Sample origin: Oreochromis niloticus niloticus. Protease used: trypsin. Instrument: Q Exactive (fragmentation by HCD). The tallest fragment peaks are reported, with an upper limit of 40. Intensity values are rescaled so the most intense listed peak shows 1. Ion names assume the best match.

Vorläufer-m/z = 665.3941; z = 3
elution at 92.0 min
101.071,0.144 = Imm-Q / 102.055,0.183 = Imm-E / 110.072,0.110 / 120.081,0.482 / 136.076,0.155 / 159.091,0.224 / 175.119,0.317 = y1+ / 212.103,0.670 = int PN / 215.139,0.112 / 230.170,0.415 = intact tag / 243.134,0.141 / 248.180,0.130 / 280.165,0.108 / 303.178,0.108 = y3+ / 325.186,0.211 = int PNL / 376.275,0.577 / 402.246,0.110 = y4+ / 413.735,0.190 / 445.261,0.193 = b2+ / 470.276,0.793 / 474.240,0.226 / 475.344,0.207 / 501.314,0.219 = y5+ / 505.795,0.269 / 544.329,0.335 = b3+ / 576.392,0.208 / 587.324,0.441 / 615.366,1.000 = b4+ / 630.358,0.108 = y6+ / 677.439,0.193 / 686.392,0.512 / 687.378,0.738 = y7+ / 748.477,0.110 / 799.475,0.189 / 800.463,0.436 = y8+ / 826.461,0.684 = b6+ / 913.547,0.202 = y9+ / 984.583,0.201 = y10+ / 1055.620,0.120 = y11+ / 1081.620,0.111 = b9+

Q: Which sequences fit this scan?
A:
#1 [+229.1629]-SQVAPNLAALIGEVVGAR | 99%

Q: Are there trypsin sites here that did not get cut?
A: None present.

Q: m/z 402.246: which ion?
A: The ion y4+ gives the peak at m/z 402.246; it corresponds to the last 4 residues (VGAR), charge 1+.

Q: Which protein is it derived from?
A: Nucleolar protein 56 (NOP56, I3KX47), residues 291 to 308.